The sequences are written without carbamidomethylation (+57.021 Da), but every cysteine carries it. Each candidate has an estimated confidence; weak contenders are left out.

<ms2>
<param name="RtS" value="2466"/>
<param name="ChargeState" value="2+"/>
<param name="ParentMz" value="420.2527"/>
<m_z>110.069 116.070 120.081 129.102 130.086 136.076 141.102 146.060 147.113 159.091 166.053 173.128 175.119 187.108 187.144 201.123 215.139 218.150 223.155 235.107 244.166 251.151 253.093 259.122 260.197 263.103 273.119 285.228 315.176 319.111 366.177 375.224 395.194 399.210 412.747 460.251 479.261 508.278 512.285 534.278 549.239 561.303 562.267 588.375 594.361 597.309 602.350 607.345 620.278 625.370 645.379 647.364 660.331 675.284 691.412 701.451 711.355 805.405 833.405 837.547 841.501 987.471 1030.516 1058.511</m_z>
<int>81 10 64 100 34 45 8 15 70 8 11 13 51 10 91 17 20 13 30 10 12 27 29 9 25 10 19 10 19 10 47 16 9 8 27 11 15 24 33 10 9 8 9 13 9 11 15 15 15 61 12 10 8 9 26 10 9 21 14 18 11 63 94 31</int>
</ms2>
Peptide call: TIIHDIK, confident
Formula: C38H66N10O11; Calculated mass: 838.4913 Da; Precursor error: -0.5 ppm; Cleavages seen: 5 of 6; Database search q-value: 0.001; Specificity: one end was not made by the enzyme
Peak annotations:
147.11: y1
260.20: y2
375.22: y3
512.29: y4
625.37: y5
215.14: b2
129.10: y1-H2O
130.09: y1-NH3
187.14: a2
366.18: int(IHD)
479.26: int(IIHD)
110.07: Imm-H

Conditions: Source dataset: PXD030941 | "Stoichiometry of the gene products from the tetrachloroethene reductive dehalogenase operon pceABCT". Peptides were generated by digestion with trypsin. Mass spectrometer used: Orbitrap Exploris 480.